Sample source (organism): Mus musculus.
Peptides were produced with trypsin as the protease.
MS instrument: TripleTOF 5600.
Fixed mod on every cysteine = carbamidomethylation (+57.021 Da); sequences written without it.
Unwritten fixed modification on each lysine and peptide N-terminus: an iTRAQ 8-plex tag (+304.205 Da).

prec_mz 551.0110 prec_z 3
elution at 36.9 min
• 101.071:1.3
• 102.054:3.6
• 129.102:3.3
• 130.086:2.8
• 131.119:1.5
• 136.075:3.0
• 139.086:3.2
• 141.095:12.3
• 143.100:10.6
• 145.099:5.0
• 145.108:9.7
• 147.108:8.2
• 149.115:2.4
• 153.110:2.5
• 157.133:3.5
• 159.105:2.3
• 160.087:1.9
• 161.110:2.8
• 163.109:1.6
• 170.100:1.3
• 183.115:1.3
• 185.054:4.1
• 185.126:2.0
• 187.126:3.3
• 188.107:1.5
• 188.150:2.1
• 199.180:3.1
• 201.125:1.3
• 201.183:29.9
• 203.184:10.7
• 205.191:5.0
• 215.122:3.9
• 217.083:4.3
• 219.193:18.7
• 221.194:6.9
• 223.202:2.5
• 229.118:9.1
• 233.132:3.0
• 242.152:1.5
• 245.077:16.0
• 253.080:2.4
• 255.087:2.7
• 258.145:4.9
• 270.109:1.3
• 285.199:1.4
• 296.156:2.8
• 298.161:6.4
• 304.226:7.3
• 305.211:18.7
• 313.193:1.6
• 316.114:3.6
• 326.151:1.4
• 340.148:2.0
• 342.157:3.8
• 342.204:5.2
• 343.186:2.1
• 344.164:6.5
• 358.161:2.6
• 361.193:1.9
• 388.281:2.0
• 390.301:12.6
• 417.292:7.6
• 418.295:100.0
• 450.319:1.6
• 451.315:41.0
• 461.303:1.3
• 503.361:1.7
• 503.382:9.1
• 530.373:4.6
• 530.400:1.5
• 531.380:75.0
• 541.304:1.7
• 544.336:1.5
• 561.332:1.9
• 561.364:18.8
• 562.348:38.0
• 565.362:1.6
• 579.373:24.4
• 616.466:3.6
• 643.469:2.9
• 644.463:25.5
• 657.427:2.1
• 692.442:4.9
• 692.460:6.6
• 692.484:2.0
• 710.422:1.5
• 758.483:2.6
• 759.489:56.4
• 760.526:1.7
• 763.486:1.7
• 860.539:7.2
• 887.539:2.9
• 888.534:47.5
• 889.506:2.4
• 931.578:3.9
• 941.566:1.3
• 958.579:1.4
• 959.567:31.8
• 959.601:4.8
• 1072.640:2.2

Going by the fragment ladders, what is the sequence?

The uncharged mass of the precursor at m/z 551.0110 (3+) is 1650.011 Da.

y ladder from the C-terminus, baseline water + proton = 19.018:
y1 451.315: +432.297 = K(+304.21)
y2 579.373: +128.058 = Q
y3 692.460: +113.087 = L/I
y4 763.486: +71.026 = A
The gap from the last y ion to the whole peptide (MH+) is 887.53, which corresponds to a gap, left open

b series read N-terminus first; origin at a proton (1.007):
b1 418.295: +417.288 = L/I with the terminal +304.21
b2 531.380: +113.085 = L/I
b3 644.463: +113.083 = L/I
b4 759.489: +115.026 = D
b5 888.534: +129.045 = E
b6 959.567: +71.033 = A
b7 1072.640: +113.073 = L/I
From the last b ion up to MH+ less water: 560.37 = a gap consistent with K(+304.21) + Q

Match: LLIDEAIQK, calculated mass 1650.018 Da. Note that the steps do not separate L from I.

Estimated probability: 99%
Peak assignments:
imm. Q: 101.07
imm. E: 102.05
internal AI-CO: 157.13
internal AI: 185.13
internal DE-CO: 217.08
internal ID: 229.12
internal DE: 245.08
tag ion: 305.21
internal DEA: 316.11
internal IDE-H2O: 340.15
internal IDE: 358.16
a1: 390.30
b1: 418.30
y1: 451.32
a2: 503.38
b2: 531.38
y2-H2O: 561.36
y2-NH3: 562.35
y2: 579.37
a3: 616.47
b3: 644.46
y3: 692.46
b4: 759.49
y4: 763.49
a5: 860.54
b5: 888.53
a6: 931.58
b6-H2O: 941.57
b6: 959.57
b7: 1072.64